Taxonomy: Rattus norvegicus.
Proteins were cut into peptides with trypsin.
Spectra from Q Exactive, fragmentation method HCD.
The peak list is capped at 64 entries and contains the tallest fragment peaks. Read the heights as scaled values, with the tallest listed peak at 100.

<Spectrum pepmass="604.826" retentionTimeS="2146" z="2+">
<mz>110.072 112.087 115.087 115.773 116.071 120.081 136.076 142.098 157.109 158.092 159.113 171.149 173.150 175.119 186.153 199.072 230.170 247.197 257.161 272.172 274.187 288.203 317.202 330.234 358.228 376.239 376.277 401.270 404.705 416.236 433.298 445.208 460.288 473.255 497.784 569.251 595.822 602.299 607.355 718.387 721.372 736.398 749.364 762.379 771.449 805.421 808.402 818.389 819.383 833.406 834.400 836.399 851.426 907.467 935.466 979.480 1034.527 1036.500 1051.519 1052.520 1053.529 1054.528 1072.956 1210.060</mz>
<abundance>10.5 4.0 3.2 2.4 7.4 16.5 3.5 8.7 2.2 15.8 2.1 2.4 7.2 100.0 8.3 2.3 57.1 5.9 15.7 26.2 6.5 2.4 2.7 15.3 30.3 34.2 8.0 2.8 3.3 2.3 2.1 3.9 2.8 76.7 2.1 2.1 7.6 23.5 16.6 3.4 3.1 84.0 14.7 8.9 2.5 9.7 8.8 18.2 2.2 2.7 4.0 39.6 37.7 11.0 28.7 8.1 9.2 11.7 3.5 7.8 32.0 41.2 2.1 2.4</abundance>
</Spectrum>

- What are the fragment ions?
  {"175.12": "y1 +R", "274.19": "y2 +V", "460.29": "y4 +SV", "607.36": "y5 +F", "736.40": "y6 +E", "851.43": "y7 +N[Deamidated]", "358.23": "b1 +[TMT6plex]-Q", "473.26": "b2 +N[Deamidated]", "602.30": "b3 +E", "749.36": "b4 +F", "836.40": "b5 +S", "935.47": "b6 +V", "1034.53": "b7 +V", "157.11": "y1-H2O", "158.09": "y1-NH3", "257.16": "y2-NH3", "718.39": "y6-H2O", "834.40": "y7-NH3", "818.39": "b5-H2O", "330.23": "a1", "721.37": "a4", "808.40": "a5", "907.47": "a6", "595.82": "parent-H2O++", "112.09": "imm(R-NH3)", "120.08": "imm(F)", "230.17": "cleaved tag"}

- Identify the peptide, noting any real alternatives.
  - [TMT6plex]-QN[Deamidated]EFSVVR (almost certain)

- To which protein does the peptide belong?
  Sorting nexin (Snx6, F7FPM8), residues 69 to 76.

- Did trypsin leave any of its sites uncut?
  Zero.

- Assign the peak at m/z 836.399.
  What appears at m/z 836.399 is b5, namely the first 5 residues (QNEFS), charge 1+.

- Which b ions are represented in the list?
  b1, b2, b3, b4, b5, b6 and b7.